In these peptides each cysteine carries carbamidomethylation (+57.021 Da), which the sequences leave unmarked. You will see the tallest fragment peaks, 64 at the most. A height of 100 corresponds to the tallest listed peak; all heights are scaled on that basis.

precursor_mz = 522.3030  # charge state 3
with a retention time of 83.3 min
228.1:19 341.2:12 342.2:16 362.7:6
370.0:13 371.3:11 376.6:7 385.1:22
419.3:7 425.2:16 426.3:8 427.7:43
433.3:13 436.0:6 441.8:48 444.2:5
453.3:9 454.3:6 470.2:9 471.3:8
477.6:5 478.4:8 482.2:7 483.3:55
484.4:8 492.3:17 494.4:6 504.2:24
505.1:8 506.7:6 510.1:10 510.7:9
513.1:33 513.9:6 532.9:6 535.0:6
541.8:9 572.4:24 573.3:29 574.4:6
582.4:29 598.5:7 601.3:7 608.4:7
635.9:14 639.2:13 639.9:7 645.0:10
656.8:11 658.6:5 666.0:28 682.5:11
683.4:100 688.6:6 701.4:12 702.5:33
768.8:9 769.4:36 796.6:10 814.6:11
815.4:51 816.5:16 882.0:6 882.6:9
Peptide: FEK(+8.01)DQLITVITNK(+8.01) (99%)
Theoretical neutral mass: 1563.8843 Da
Precursor error: +1.8 ppm
Intensity explained: 35%
Peak assignments:
683.4,y6
483.3,y4
441.8,b7(2+)
769.4,b6
582.4,y5
492.3,b8(2+)
342.2,y6(2+)
796.6,y7
645.0,y11(2+)
541.8,b9(2+)
882.6,b7
484.4,y4+i
598.5,b10(2+)

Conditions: This sample is of Staphylococcus aureus subsp. aureus str. Newman origin. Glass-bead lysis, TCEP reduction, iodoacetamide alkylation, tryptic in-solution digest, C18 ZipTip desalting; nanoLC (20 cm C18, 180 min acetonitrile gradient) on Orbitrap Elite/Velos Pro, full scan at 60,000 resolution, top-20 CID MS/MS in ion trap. For digestion, trypsin was used. The spectra were recorded with CID fragmentation. Expect fragment mass errors of up to 0.5 m/z.